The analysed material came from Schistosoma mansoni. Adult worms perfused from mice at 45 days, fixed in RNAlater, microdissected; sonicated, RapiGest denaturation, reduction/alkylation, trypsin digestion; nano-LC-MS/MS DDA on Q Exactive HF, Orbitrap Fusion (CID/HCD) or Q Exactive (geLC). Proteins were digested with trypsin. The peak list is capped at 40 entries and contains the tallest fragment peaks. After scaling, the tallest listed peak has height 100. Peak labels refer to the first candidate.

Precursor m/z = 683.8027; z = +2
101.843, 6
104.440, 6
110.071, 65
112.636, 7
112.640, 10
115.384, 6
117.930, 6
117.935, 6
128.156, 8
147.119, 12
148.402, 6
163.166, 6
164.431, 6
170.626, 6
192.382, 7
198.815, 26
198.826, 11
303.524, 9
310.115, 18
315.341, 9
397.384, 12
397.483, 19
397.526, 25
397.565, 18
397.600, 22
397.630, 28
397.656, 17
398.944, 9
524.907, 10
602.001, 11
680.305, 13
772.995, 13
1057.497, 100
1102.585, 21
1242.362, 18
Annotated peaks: 1057.497 y11, 310.115 b3 +DGH, 110.071 H immonium
Leading candidate: DGHPDGAGHHGGPR - 0.60; other - 0.40
Neutral mass: 1365.591 Da